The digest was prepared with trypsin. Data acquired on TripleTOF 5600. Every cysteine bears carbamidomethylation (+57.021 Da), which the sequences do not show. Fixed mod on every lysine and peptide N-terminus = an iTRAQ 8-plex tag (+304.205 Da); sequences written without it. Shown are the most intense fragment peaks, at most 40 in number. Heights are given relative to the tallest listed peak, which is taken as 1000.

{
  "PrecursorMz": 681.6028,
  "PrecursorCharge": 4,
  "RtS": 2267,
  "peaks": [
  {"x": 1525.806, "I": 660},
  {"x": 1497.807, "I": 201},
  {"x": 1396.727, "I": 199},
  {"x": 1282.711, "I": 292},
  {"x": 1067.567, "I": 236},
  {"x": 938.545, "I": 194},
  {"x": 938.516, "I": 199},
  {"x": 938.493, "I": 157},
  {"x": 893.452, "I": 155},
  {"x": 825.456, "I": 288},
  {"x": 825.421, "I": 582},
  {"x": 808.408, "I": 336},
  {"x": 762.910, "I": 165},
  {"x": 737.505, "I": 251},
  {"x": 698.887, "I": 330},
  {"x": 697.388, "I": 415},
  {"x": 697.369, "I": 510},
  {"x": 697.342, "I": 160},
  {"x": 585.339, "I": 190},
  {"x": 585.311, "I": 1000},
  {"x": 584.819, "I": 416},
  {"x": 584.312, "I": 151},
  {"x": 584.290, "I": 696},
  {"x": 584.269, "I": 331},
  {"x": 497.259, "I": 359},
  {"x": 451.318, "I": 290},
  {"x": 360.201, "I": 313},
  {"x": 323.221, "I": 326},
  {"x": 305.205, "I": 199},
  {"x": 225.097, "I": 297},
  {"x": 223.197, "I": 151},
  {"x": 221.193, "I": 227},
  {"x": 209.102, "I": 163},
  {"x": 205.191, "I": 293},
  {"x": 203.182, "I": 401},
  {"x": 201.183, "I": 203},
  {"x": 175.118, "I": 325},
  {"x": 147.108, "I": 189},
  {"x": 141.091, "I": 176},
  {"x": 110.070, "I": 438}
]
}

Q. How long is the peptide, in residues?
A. The peptide has 18 residues.

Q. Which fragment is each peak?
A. y1+ = 175.118, y3+ = 360.201, y4+ = 497.259, y5+ = 584.290, y6+ = 697.369, y7+ = 825.421, y8+ = 938.516, y9+ = 1067.567, b1+ = 737.505, b6+ = 1282.711, b7++ = 698.887, b8+ = 1525.806, b10++ = 893.452, y7-NH3+ = 808.408, a8+ = 1497.807, internal-HA = 209.102, internal-SH = 225.097, H immonium = 110.070

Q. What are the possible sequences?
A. KMEGDLNEMEIQLSHANR
Match confidence: 99%

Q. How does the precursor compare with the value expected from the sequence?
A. By calculation the m/z is 681.6071, which means an error of -6.3 ppm.

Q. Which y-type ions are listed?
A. y1, y3, y4, y5, y6, y7, y8 and y9.

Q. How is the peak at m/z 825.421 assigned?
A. m/z: 825.421 | Ion: y7+ | Description: the last 7 residues (QLSHANR), charge 1+